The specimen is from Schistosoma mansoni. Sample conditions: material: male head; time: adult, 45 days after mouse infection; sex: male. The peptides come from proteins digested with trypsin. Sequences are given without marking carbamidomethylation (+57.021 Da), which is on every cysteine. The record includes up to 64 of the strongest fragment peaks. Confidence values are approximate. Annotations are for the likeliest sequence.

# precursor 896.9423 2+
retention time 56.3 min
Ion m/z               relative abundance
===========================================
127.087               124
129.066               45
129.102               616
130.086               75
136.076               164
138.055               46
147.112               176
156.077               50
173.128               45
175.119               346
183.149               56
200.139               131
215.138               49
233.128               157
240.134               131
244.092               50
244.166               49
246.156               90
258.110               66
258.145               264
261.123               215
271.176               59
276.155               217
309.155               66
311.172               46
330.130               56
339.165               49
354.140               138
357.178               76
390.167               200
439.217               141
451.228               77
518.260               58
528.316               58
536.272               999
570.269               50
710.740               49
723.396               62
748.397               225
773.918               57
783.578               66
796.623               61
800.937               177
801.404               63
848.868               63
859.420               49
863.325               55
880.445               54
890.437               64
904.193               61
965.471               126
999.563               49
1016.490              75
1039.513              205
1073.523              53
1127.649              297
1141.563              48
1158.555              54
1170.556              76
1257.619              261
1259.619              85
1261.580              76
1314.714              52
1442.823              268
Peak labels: 147.112 = y1, 276.155 = y2, 439.217 = y3, 536.272 = y4, 200.139 = b2, 271.176 = b3, 528.316 = b5, 1158.555 = b10, 1257.619 = b11, 129.102 = y1-H2O, 130.086 = y1-NH3, 258.145 = y2-H2O, 518.260 = y4-H2O, 330.130 = EEA internal, 390.167 = PYE internal, 136.076 = immonium Y
What it could be:
1. AKAEKDWEEAVPYEK (0.99)
Mods: none | Backbone bonds with an ion: 8 of 14 | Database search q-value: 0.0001 | Source protein: Putative tropomodulin (G4VJX4) | Position in protein: 76-90 | Protein's organism: Schistosoma mansoni | Neutral mass: 1791.870 Da